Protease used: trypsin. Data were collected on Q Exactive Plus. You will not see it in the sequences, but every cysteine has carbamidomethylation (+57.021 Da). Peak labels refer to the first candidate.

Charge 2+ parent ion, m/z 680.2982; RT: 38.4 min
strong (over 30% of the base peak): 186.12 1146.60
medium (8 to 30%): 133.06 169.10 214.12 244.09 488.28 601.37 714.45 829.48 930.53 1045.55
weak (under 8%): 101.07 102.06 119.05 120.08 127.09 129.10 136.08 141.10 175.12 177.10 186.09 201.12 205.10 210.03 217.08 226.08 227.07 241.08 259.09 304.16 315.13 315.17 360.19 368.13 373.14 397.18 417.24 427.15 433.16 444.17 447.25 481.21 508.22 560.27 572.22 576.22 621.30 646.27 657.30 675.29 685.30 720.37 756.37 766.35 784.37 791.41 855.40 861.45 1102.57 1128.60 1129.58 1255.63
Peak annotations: {"y1 +N": 133.06, "y5": 576.22, "y6 +V": 675.29, "b2 +GF": 205.10, "b5 +GYM(ox)": 572.22, "b6 +L": 685.30, "b7 +V": 784.37, "b8 +A": 855.40, "y2-H2O": 244.09, "y3-H2O": 373.14, "b6-CH4SO": 621.30, "b7-CH4SO": 720.37, "b7-H2O": 766.35, "b8-CH4SO": 791.41, "a2": 177.10, "a6": 657.30, "a7": 756.37, "immonium E": 102.06, "immonium F": 120.08, "immonium Y": 136.08}
Likeliest peptide: GFGYM(ox)LVANEEN
Posterior probability: 90%
Mods: oxidation on M5
Formula: C59H86N14O21S
Calculated mass: 1358.5813 Da
Precursor mass error: +0.4 ppm
Matched intensity: 19%
Bond coverage: 6 of 11
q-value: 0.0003
Observed mass: 1358.582 Da
Order taken from the database: G1-F2, G3-M5, N9-E11